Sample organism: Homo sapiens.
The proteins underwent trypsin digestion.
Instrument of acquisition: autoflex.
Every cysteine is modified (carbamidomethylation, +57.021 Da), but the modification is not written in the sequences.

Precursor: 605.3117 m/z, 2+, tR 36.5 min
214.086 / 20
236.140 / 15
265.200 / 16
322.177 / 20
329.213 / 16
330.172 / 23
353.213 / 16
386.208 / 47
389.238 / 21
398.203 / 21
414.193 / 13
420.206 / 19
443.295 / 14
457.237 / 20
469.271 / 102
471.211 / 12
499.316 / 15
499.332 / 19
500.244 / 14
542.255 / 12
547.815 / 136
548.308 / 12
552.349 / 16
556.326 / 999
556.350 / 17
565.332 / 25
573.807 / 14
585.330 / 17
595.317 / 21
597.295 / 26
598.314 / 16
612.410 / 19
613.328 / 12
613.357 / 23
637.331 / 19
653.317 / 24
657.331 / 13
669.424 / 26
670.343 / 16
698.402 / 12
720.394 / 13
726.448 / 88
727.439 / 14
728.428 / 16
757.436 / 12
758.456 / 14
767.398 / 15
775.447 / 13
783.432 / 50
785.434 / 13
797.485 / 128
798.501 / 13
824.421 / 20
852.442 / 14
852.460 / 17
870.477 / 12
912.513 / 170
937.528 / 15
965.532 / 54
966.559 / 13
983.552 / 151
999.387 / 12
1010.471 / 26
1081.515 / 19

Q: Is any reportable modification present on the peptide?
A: Yes. Mods: phosphorylation on S10.

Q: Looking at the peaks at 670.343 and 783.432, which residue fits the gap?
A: Gap 113.089: leucine or isoleucine (L/I), residue mass 113.084.

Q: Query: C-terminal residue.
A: Lysine, symbol K.

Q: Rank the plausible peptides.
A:
  KADAGGLGIS(ph)IK: high

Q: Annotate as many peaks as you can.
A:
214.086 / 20 none
236.140 / 15 none
265.200 / 16 none
322.177 / 20 none
329.213 / 16 y3-H3PO4+
330.172 / 23 none
353.213 / 16 none
386.208 / 47 b4+
389.238 / 21 none
398.203 / 21 none
414.193 / 13 none
420.206 / 19 none
443.295 / 14 none
457.237 / 20 none
469.271 / 102 none
471.211 / 12 none
499.316 / 15 y5-H3PO4+
499.332 / 19 none
500.244 / 14 b6+
542.255 / 12 none
547.815 / 136 none
548.308 / 12 none
552.349 / 16 none
556.326 / 999 p-H3PO4++
556.350 / 17 none
565.332 / 25 none
573.807 / 14 none
585.330 / 17 a7+
595.317 / 21 b7-H2O+
597.295 / 26 y5+
598.314 / 16 none
612.410 / 19 y6-H3PO4+
613.328 / 12 b7+
613.357 / 23 none
637.331 / 19 none
653.317 / 24 b8-NH3+
657.331 / 13 none
669.424 / 26 y7-H3PO4+
670.343 / 16 b8+
698.402 / 12 none
720.394 / 13 none
726.448 / 88 y8-H3PO4+
727.439 / 14 none
728.428 / 16 none
757.436 / 12 none
758.456 / 14 none
767.398 / 15 y7+
775.447 / 13 none
783.432 / 50 b9+
785.434 / 13 none
797.485 / 128 y9-H3PO4+
798.501 / 13 none
824.421 / 20 y8+
852.442 / 14 none
852.460 / 17 b10-H3PO4+
870.477 / 12 none
912.513 / 170 y10-H3PO4+
937.528 / 15 none
965.532 / 54 b11-H3PO4+
966.559 / 13 none
983.552 / 151 y11-H3PO4+
999.387 / 12 none
1010.471 / 26 y10+
1081.515 / 19 y11+

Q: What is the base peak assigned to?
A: m/z 556.326: p-H3PO4++, the whole peptide after loss of phosphoric acid.

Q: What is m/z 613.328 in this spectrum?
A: m/z 613.328 is labelled b7+, which refers to the first 7 residues (KADAGGL), charge 1+.